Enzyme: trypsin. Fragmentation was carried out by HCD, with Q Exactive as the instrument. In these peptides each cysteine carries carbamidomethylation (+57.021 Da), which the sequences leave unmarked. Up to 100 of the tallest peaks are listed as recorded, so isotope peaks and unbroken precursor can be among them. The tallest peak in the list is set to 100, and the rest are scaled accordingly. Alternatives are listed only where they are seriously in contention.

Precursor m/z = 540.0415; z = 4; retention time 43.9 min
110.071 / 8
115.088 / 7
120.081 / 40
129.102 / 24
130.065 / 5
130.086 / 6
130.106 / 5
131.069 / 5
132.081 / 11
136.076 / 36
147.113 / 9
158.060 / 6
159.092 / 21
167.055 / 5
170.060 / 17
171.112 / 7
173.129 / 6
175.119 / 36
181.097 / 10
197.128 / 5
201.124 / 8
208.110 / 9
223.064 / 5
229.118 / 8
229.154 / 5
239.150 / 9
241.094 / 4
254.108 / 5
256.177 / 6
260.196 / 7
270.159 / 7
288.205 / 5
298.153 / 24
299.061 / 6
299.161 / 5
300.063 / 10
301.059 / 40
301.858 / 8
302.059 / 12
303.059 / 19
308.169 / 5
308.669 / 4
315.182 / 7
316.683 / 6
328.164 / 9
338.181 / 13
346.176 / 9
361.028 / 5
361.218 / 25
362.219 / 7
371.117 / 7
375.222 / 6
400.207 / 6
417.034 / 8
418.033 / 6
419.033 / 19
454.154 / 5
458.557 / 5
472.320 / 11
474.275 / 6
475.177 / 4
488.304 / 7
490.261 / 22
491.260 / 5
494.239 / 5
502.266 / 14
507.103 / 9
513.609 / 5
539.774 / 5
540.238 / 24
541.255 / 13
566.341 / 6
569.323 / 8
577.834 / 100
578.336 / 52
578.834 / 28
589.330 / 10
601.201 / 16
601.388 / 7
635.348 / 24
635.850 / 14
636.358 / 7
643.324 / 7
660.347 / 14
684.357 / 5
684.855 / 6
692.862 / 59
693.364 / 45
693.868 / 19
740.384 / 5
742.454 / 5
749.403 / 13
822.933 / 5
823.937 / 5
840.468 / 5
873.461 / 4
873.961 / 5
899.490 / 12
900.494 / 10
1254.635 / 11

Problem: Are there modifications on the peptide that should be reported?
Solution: Negative.

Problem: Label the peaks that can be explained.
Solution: y1 +R 175.119 | y3 +SV 361.218 | y4 +E 490.261 | y5 +V 589.330 | y8 +PVN 899.490 | y10²⁺ +VR 577.834 | y11²⁺ +D 635.348 | y12²⁺ +D 692.862 | y13²⁺ +I 749.403 | y14²⁺ +F 822.933 | y15²⁺ +T 873.461 | b2 +WK 315.182 | b5 +PTF 660.347 | y2-H2O 256.177 | y10-NH3²⁺ 569.323 | b2-NH3 298.153 | b5-NH3 643.324 | int. PV 197.128 | int. ID-CO 201.124 | int. ID 229.118 | int. PTF-H2O 328.164 | int. PTF 346.176 | imm(F) 120.081 | imm(W) 159.092 | y3+i 362.219 | y4+i 491.260 | y10²⁺+i 578.336 | y10²⁺+2i 578.834 | y11²⁺+i 635.850 | y12²⁺+i 693.364 | y12²⁺+2i 693.868 | y15²⁺+i 873.961 | y8+i 900.494

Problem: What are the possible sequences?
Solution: WKPTFIDDVRPVNVESVR
Assignment confidence: confident
Competing matches: none found

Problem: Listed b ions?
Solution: b2 and b5.

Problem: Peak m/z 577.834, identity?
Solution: m/z 577.834 is labelled y10²⁺, which refers to the last 10 residues (VRPVNVESVR), charge 2+.